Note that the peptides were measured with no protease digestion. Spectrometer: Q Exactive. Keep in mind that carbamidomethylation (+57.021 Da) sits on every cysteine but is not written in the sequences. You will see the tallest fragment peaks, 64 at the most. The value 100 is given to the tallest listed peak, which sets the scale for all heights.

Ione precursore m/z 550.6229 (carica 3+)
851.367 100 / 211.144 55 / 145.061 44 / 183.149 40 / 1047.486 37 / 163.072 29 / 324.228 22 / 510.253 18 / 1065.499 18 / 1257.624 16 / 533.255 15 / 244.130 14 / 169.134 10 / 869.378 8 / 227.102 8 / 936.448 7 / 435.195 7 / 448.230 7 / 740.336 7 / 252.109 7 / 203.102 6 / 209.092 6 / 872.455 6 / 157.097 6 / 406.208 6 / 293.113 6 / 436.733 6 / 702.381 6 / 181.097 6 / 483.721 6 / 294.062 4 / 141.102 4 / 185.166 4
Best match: EPYEVHNPVPLIVGS
ID confidence: good
Formula: C76H116N18O23; Theoretical neutral mass: 1648.8461 Da; Precursor error: +0.5 ppm; Intensity explained: 84%; Cleavages seen: 5 of 14; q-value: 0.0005; Precursor neutral mass: 1648.847 Da
Peak assignments: [(145.061, "y2-H2O"), (157.097, "int. VG"), (163.072, "y2"), (183.149, "int. PL-CO"), (209.092, "b2-H2O"), (211.144, "int. PL"), (227.102, "b2"), (244.130, "y3-H2O"), (252.109, "int. HN"), (293.113, "int. YE"), (324.228, "int. PLI"), (435.195, "b7^2+"), (448.230, "int. VHNP"), (483.721, "b8^2+"), (533.255, "b9^2+"), (740.336, "int. PYEVHN"), (851.367, "b7-H2O"), (869.378, "b7"), (1047.486, "b9-H2O"), (1065.499, "b9"), (1257.624, "b11-H2O")]